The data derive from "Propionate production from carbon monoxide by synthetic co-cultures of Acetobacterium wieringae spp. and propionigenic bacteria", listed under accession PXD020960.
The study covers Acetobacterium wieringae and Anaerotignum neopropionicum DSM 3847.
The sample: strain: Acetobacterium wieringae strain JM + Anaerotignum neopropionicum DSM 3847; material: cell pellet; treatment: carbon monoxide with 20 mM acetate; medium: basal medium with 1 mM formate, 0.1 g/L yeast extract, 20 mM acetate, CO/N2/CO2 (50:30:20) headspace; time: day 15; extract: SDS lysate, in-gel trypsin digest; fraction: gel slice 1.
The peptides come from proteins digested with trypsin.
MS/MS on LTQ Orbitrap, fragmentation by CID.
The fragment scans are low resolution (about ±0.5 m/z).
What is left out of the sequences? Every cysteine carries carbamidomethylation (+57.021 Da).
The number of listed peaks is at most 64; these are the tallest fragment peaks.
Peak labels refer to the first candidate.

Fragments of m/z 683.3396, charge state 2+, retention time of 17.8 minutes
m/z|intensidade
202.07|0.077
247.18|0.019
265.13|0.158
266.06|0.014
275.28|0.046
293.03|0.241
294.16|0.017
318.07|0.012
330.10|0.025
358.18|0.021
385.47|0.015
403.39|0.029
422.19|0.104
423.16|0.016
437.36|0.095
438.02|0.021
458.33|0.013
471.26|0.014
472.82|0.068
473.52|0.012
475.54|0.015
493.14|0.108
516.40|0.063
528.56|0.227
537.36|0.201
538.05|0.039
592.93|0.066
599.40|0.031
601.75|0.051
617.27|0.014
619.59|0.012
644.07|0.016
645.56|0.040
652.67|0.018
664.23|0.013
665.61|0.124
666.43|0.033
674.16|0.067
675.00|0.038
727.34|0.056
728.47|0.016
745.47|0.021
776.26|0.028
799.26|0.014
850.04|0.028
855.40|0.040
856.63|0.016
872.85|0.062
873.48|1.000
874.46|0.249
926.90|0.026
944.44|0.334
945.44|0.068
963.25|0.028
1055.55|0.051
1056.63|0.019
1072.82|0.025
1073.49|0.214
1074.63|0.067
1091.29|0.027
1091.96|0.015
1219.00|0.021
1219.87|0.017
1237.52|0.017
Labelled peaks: 275.28 y2; 403.39 y3; 516.40 y4; 645.56 y5; 776.26 y6; 873.48 y7; 437.36 y7²⁺; 944.44 y8; 472.82 y8²⁺; 1073.49 y9; 537.36 y9²⁺; 293.03 b2; 422.19 b3; 493.14 b4; 963.25 b8; 1091.29 b9; 855.40 y7-H2O; 1055.55 y9-H2O; 528.56 y9-H2O²⁺; 265.13 a2; 423.16 b3 isotope; 874.46 y7 isotope; 1056.63 y9-H2O isotope; 1074.63 y9 isotope
Top candidate: YEEAPMEIQKK
Assignment confidence: 99%
Molecular formula: C60H96N14O20S
Precursor error: +0.0 ppm
Matched intensity: 74%
Protein match: Elongation factor G (fusA_1, A0A136WF04)
Protein positions: 671-681
Protein's organism: Anaerotignum neopropionicum
Observed mass: 1364.665 Da
Order taken from the database: Y1-E2